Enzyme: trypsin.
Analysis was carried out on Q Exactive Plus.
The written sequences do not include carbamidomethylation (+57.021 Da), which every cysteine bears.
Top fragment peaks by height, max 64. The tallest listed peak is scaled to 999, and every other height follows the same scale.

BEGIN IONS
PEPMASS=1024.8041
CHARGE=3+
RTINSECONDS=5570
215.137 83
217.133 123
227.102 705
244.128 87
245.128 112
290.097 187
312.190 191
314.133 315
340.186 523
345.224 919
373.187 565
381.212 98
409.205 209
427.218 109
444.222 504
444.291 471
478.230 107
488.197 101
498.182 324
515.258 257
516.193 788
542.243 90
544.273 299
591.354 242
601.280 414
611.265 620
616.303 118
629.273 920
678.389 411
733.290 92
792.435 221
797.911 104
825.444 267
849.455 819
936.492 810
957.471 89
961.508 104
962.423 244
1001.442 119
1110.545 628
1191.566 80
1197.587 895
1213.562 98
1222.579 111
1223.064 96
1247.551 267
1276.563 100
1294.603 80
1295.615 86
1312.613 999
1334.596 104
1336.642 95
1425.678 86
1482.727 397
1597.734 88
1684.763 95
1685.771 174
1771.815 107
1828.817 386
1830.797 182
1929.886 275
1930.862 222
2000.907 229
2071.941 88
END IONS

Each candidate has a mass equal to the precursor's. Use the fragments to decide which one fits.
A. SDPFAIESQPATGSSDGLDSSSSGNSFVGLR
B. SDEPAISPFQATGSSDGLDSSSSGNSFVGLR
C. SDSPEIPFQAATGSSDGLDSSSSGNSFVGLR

C: SDSPEIPFQAATGSSDGLDSSSSGNSFVGLR. A count of matched b and y ions gives 18 for A, 18 for B and 24 for C.

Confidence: near certain, 99%
Peaks accounted for: y(13) at 1312.613 | b(6) at 629.273 | y(3) at 345.224 | y(12) at 1197.587 | y(8) at 849.455 | y(9) at 936.492 | b(5) at 516.193 | internal PE at 227.102 | y(11) at 1110.545 | b(6)-H2O at 611.265 | internal PFQ at 373.187 | internal PEI at 340.186 | internal PFQA at 444.222 | y(4) at 444.291 | a(6) at 601.280 | y(6) at 678.389 | y(15) at 1482.727 | y(19) at 1828.817 | b(5)-H2O at 498.182 | internal SPE at 314.133 | y(20) at 1929.886 | internal PFQAA at 515.258 | y(5) at 591.354 | y(21) at 2000.907 | y(7) at 792.435 | b(3) at 290.097 | y(17) iso1 at 1685.771 | internal PF-CO at 217.133 | b(9) at 1001.442 | internal PFQAAT at 616.303 | internal PF at 245.128 | y(25) 2+ at 1222.579 | internal SPEI at 427.218 | y(18) at 1771.815 | a(5) at 488.197 | y(25)-H2O 2+ at 1213.562 | y(17) at 1684.763 | y(16) at 1597.734 | y(22) at 2071.941 | internal AAT at 244.128 | y(13)-H2O iso1 at 1295.615 | y(14) at 1425.678 | y(13)-H2O at 1294.603